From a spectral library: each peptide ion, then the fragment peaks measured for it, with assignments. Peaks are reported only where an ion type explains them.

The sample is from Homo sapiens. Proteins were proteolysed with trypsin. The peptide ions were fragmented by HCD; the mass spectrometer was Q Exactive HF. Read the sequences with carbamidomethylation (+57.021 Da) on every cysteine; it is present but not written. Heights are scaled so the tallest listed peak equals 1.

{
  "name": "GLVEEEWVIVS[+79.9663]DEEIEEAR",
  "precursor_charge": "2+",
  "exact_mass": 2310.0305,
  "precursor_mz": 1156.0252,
  "mz": [171.113, 175.119, 246.157, 270.182, 358.161, 375.199, 388.135, 399.224, 504.242, 528.267, 617.326, 657.309, 843.389, 875.411, 942.458, 990.438, 1055.540, 1056.545, 1059.460, 1158.527, 1256.505, 1271.613, 1272.618, 1369.592, 1370.590, 1370.680, 1468.650, 1469.663, 1556.761],
  "relInt": [0.120, 0.216, 0.279, 0.196, 0.106, 0.176, 0.108, 0.134, 0.410, 0.116, 0.145, 0.296, 0.426, 0.130, 0.419, 0.134, 0.173, 0.206, 0.291, 0.732, 0.148, 0.756, 1.000, 0.371, 0.604, 0.309, 0.190, 0.320, 0.143],
  "annotation": ["b2", "y1", "y2", "b3", "int. VEE", "y3", "int. EEE", "b4", "y4", "b5", "y5", "b6", "b7", "y7", "b8", "y8", "b9", "b9 isotope", "y9-H3PO4", "y10-H3PO4", "y10", "y11-H3PO4", "y11-H3PO4 isotope", "y11", "y11 isotope", "y12-H3PO4", "y12", "y12 isotope", "y13-H3PO4"]
}
Reliability: almost certain

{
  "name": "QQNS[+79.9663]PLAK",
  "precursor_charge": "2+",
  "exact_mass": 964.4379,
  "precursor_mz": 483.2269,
  "mz": [129.103, 130.087, 147.113, 200.140, 218.150, 239.114, 240.098, 257.125, 306.179, 331.234, 428.287, 434.239, 474.222, 497.309, 611.352, 709.330, 730.293],
  "relInt": [0.557, 0.376, 0.722, 0.118, 1.000, 0.109, 0.524, 0.108, 0.120, 0.115, 0.664, 0.225, 0.937, 0.192, 0.619, 0.205, 0.109],
  "annotation": ["y1-H2O", "y1-NH3", "y1", "y2-H2O", "y2", "b2-H2O", "b2-NH3", "b2", "y6-H3PO4^2+", "y3", "y4", "prec-H3PO4^2+", "prec-H2O^2+", "y5-H3PO4", "y6-H3PO4", "y6", "b6-H2O"]
}
Reliability: almost certain

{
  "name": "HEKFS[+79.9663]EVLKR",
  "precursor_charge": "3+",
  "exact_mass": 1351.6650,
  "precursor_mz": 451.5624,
  "mz": [110.072, 120.081, 175.119, 208.653, 258.187, 267.109, 303.214, 357.219, 370.672, 406.209, 416.298, 418.904, 420.206, 494.801, 515.367, 559.322, 713.431, 740.337, 860.500],
  "relInt": [0.088, 0.018, 0.045, 0.013, 0.021, 0.035, 0.029, 0.012, 0.021, 0.042, 0.071, 1.000, 0.023, 0.042, 0.035, 0.039, 0.020, 0.013, 0.014],
  "annotation": ["Imm-H", "Imm-F", "y1", "y3^2+", "y4^2+", "b2", "y2", "y6-H3PO4^2+", "b6-H3PO4^2+", "y6^2+", "y3", "prec-H3PO4^3+", "b7-H3PO4^2+", "y8-H3PO4^2+", "y4", "y9-H3PO4^2+", "y6-H3PO4", "b6-H3PO4", "y7-H3PO4"]
}
Reliability: almost certain